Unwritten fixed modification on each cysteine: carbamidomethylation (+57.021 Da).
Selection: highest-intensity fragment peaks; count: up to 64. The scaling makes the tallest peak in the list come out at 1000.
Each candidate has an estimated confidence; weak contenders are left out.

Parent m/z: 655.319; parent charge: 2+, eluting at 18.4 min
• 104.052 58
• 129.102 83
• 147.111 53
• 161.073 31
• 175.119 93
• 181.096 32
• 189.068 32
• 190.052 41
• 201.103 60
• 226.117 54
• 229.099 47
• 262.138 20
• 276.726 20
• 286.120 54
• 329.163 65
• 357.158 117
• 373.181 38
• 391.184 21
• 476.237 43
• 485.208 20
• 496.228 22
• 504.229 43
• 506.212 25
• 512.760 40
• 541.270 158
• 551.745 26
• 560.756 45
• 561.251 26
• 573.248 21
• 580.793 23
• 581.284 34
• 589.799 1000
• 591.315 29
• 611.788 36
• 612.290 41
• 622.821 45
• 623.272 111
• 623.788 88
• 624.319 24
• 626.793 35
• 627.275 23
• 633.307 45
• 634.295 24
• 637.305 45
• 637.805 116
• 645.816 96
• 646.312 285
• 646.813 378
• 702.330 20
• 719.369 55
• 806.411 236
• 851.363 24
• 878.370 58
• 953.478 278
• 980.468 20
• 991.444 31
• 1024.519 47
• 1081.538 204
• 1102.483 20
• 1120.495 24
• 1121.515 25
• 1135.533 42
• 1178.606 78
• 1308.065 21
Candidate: MPGAFSQNSSKR (99%)
Molecular formula: C54H88N18O18S; Explained intensity: 69%; Precursor neutral mass: 1308.623 Da; Residues the ladder does not order: N8-K11
Marked peaks:
• 104.052 58 = M immonium
• 129.102 83 = unassigned
• 147.111 53 = unassigned
• 161.073 31 = unassigned
• 175.119 93 = y1
• 181.096 32 = unassigned
• 189.068 32 = unassigned
• 190.052 41 = unassigned
• 201.103 60 = a2
• 226.117 54 = int(PGA)
• 229.099 47 = b2
• 262.138 20 = unassigned
• 276.726 20 = unassigned
• 286.120 54 = b3
• 329.163 65 = a4
• 357.158 117 = b4
• 373.181 38 = unassigned
• 391.184 21 = unassigned
• 476.237 43 = unassigned
• 485.208 20 = unassigned
• 496.228 22 = unassigned
• 504.229 43 = b5
• 506.212 25 = unassigned
• 512.760 40 = y9++
• 541.270 158 = y10++
• 551.745 26 = unassigned
• 560.756 45 = unassigned
• 561.251 26 = unassigned
• 573.248 21 = b6-H2O
• 580.793 23 = y11-H2O++
• 581.284 34 = y11-NH3++
• 589.799 1000 = y11++
• 591.315 29 = y5
• 611.788 36 = unassigned
• 612.290 41 = unassigned
• 622.821 45 = unassigned
• 623.272 111 = unassigned
• 623.788 88 = unassigned
• 624.319 24 = unassigned
• 626.793 35 = unassigned
• 627.275 23 = unassigned
• 633.307 45 = unassigned
• 634.295 24 = unassigned
• 637.305 45 = unassigned
• 637.805 116 = unassigned
• 645.816 96 = unassigned
• 646.312 285 = precursor-H2O++
• 646.813 378 = precursor-NH3++
• 702.330 20 = unassigned
• 719.369 55 = y6
• 806.411 236 = y7
• 851.363 24 = unassigned
• 878.370 58 = unassigned
• 953.478 278 = y8
• 980.468 20 = unassigned
• 991.444 31 = unassigned
• 1024.519 47 = y9
• 1081.538 204 = y10
• 1102.483 20 = unassigned
• 1120.495 24 = unassigned
• 1121.515 25 = unassigned
• 1135.533 42 = b11
• 1178.606 78 = y11
• 1308.065 21 = unassigned

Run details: The fragments were produced by HCD. The peptides are synthetic standards.